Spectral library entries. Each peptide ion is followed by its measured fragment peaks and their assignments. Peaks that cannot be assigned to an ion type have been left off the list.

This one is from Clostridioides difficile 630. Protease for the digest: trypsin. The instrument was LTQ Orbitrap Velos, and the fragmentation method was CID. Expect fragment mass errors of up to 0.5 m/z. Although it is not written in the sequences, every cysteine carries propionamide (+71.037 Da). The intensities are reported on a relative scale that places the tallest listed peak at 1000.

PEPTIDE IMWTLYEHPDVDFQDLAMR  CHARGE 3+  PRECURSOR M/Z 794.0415
627.3 / 26 (b5-H2O)
654.1 / 23 (y11 2+)
713.1 / 154 (y17 3+)
722.7 / 34 (y12 2+)
751.1 / 21 (b12 2+)
778.1 / 41 (y13-H2O 2+)
868.6 / 257 (y14 2+)
925.3 / 135 (y15 2+)
975.8 / 277 (y16 2+)
1059.9 / 99 (y17-H2O 2+)
1068.8 / 1000 (y17 2+)
1134.5 / 75 (y18 2+)
Confidence in the match: 99%

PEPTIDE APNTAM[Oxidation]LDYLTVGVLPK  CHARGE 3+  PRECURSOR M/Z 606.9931
244.2 / 180 (y2)
357.3 / 216 (y3)
456.3 / 161 (y4)
497.2 / 141 (b9 2+)
513.4 / 950 (y5)
595.5 / 751 (b11-H2O 2+ or y6-NH3)
612.4 / 191 (y6)
644.9 / 1000 (b12-H2O 2+)
682.4 / 570 (b13 2+)
713.5 / 907 (y7)
714.4 / 160 (y7 isotope)
731.9 / 847 (b14 2+)
788.3 / 616 (b15 2+)
830.4 / 313 (b8)
993.5 / 457 (b9)
1106.5 / 154 (b10)
Confidence in the match: 99%

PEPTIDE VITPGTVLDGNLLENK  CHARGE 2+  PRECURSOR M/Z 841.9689
314.3 / 16 (b3)
503.4 / 13 (y4)
569.4 / 15 (b6)
650.5 / 27 (b7-H2O)
651.5 / 10 (b7-H2O isotope)
668.4 / 36 (b7)
669.5 / 14 (b7 isotope)
676.7 / 105 (y13-H2O 2+)
685.6 / 1000 (y13 2+)
727.1 / 91 (y14-H2O 2+)
736.2 / 562 (y14 2+)
787.5 / 55 (y7)
788.5 / 20 (y7 isotope)
833.2 / 71 (p-H2O 2+)
896.6 / 19 (b9)
902.5 / 52 (y8)
903.5 / 20 (y8 isotope)
1015.6 / 105 (y9)
1016.6 / 57 (y9 isotope)
1114.7 / 36 (y10)
1115.8 / 20 (y10 isotope)
1180.8 / 12 (b12)
1293.8 / 24 (b13)
1295.0 / 17 (b13 isotope)
1369.8 / 122 (y13)
1370.9 / 85 (y13 isotope)
Confidence in the match: 99%

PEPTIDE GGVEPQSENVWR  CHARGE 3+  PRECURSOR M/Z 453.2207
214.1 / 49 (b3)
343.1 / 296 (b4)
361.2 / 100 (y2)
395.9 / 87 (y6 2+)
499.4 / 220 (b10 2+ or y8-H2O 2+)
508.4 / 1000 (y8 2+)
568.3 / 59 (b6)
574.4 / 103 (y4)
Confidence in the match: 99%